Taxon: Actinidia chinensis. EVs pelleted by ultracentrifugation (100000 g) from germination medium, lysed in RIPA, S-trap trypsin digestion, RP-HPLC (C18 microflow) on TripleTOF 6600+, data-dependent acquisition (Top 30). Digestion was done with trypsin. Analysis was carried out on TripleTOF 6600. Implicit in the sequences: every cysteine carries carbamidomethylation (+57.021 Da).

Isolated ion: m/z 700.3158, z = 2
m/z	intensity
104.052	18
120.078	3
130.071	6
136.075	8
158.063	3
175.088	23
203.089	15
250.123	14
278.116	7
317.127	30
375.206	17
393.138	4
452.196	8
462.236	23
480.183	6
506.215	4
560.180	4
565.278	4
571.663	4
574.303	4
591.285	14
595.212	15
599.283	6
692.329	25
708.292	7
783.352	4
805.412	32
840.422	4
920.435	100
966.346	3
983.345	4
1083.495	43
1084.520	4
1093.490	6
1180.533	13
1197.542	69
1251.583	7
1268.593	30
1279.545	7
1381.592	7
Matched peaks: y3 (375.206), y4 (462.236), y5 (591.285), y6 (692.329), y7 (805.412), y8 (920.435), y9 (1083.495), y10 (1197.542), y10++ (599.283), y11 (1268.593), b3 (317.127), b4 (480.183), b5 (595.212), b6 (708.292), y10-NH3 (1180.533), a2 (175.088), a4 (452.196), int(NYD) (393.138), immonium M (104.052), immonium Y (136.075)
Top candidate: MANYDLTESPMK, probability 99%
PTMs: none
Bonds covered: 9 of 11
From protein: Exocyst subunit Exo70 family protein (CEY00_Acc05553, A0A2R6RJV9)
Species: Actinidia chinensis
Order not shown by the fragments: P10-K12